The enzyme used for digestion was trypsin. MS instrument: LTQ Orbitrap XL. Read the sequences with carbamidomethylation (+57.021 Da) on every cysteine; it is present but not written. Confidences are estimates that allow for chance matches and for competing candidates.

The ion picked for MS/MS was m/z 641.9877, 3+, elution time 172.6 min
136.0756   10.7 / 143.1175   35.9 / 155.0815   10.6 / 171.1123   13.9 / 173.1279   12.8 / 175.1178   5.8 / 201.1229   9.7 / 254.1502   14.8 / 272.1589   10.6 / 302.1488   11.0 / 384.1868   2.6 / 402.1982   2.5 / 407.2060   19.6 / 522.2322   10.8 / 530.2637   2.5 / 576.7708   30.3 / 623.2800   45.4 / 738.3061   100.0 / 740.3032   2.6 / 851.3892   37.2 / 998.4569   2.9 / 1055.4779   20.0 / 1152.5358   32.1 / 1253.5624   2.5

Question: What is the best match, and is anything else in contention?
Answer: GITVNSVTPGFIDTDMTR - 99%

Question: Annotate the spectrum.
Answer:
a2	143.1175
int(PG)	155.0815
b2	171.1123
int(TV-CO)	173.1279
y1	175.1178
int(TV)	201.1229
b3-H2O	254.1502
b3	272.1589
int(PGF)	302.1488
int(TVNS)	402.1982
y3	407.2060
y4	522.2322
y10++	576.7708
y5	623.2800
y6	738.3061
y7	851.3892
y8	998.4569
y9	1055.4779
y10	1152.5358

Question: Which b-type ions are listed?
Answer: b2 and b3.

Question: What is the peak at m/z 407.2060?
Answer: What appears at m/z 407.2060 is y3, namely the last 3 residues (MTR), charge 1+.

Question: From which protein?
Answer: 3-oxoacyl-[acyl-carrier-protein] reductase (fabG, Q88LL6), residues 176 to 193.

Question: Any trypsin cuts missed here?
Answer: Missed sites: 0.